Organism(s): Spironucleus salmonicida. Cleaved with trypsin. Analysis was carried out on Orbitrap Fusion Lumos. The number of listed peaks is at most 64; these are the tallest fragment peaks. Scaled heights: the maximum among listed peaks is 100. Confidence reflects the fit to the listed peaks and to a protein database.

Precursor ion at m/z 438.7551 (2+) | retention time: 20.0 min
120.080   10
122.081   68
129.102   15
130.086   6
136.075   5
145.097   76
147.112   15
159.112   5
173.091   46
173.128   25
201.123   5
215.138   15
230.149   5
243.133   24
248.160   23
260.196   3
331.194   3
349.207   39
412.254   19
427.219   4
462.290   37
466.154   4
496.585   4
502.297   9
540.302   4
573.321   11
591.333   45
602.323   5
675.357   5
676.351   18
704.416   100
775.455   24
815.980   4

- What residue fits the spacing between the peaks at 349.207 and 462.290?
  Difference 113.083, in line with leucine or isoleucine (L/I) (residue mass 113.084).

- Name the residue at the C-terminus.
  K, lysine.

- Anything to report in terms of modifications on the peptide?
  The answer is no.

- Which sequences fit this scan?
  TALEITTK
Match confidence: almost certain

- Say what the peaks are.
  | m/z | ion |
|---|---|
| 704.416 | y6 |
| 145.097 | a2 |
| 173.091 | b2 |
| 591.333 | y5 |
| 349.207 | y3 |
| 462.290 | y4 |
| 243.133 | internal LE |
| 775.455 | y7 |
| 248.160 | y2 |
| 129.102 | y1-H2O |
| 147.112 | y1 |
| 215.138 | internal IT |
| 573.321 | y5-H2O |
| 130.086 | y1-NH3 |
| 230.149 | y2-H2O |
| 331.194 | y3-H2O |

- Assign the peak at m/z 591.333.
  m/z 591.333: y5, the last 5 residues (EITTK), charge 1+.

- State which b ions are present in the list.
  b2.

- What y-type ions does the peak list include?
  y1, y2, y3, y4, y5, y6 and y7.